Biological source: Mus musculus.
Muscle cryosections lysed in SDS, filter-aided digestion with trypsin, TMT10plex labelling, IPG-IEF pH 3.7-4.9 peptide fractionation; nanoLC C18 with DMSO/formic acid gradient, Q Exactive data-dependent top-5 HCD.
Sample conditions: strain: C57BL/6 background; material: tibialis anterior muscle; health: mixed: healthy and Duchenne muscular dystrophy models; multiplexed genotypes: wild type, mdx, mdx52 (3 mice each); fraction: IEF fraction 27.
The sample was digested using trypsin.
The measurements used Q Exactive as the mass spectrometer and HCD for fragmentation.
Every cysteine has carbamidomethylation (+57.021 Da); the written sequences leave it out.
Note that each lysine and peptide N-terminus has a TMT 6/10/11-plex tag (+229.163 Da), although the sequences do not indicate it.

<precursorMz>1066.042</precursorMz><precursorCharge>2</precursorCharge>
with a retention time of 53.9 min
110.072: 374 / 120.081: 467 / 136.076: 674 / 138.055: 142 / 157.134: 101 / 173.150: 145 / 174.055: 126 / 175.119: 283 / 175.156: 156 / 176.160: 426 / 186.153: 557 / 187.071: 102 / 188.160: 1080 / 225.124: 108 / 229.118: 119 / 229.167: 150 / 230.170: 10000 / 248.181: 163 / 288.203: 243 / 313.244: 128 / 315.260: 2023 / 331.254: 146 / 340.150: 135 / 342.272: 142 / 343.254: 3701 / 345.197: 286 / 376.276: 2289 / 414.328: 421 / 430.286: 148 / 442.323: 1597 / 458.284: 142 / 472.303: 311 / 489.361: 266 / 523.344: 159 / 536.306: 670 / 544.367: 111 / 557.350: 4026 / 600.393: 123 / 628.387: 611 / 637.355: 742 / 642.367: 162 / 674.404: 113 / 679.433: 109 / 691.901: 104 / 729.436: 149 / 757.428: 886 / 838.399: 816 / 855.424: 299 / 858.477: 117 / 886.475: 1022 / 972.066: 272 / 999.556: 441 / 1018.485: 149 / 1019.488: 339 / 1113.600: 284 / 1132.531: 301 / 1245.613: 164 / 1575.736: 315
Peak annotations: 376.28 (y1 +K); 536.31 (y2 +C); 637.36 (y3 +T); 855.42 (y4 +W[+31.9898]); 1018.49 (y5 +Y); 1132.53 (y6 +N); 1245.61 (y7 +L); 343.25 (b1 +L); 442.32 (b2 +V); 557.35 (b3 +D); 628.39 (b4 +A); 757.43 (b5 +E); 886.48 (b6 +E); 999.56 (b7 +L); 1113.60 (b8 +N); 838.40 (y4-17); 315.26 (a1); 414.33 (a2); 600.39 (a4); 729.44 (a5); 858.48 (a6); 187.07 (int(DA)); 136.08 (immonium Y); 230.17 (cleaved tag)
Putative peptide: LVDAEELNYW[+31.9898]TCK
Certainty: 90%
Not ruled out: none close
PTMs: dioxidation on W10
Theoretical neutral mass: 2130.0709 Da
Intensity explained: 80%
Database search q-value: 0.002
From protein: Long-chain-fatty-acid--CoA ligase 6 (Acsl6, Q91WC3)
Protein positions: 491-503